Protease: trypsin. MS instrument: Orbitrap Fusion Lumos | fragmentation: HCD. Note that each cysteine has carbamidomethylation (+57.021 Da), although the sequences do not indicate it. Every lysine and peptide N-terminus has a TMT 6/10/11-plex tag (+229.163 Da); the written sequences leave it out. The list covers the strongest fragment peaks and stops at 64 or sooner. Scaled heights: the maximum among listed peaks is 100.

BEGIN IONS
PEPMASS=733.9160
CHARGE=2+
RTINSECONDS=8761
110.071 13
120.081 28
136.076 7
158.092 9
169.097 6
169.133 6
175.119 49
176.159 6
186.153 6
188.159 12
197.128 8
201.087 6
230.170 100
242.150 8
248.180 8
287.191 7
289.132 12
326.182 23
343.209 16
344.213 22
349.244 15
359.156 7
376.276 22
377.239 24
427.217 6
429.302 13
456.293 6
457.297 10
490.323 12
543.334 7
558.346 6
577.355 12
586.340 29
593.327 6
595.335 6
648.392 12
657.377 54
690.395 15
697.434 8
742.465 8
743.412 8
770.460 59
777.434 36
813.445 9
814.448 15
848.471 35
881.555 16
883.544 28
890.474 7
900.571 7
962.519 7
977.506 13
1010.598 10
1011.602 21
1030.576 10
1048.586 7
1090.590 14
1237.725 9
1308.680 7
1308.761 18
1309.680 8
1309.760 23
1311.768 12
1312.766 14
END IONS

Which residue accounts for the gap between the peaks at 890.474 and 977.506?
The match is serine (S): gap 87.032, residue mass 87.032.

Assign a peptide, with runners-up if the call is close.
FLSAEAISIMR (0.99)

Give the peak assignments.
{"F immonium": 120.081, "y1-NH3+": 158.092, "y1+": 175.119, "whole tag": 230.170, "y2-NH3+": 289.132, "a1+": 349.244, "internal SAEA": 359.156, "b1+": 377.239, "b2+": 490.323, "b3+": 577.355, "b4+": 648.392, "y6+": 690.395, "b5+": 777.434, "b6+": 848.471, "y8+": 890.474, "y9+": 977.506, "b8-H2O+": 1030.576, "b8+": 1048.586, "y10+": 1090.590}
Likely also present: GGIEALLQLPAR, 2+, precursor 733.95. Ions: y3+ 343.209, b2+ 344.213, y4+ 456.293, b3+ 457.297, b4+ 586.340, b5+ 657.377, y6+ 697.434, b6+ 770.460, y8+ 881.555, b7+ 883.544, y9+ 1010.598, b8+ 1011.602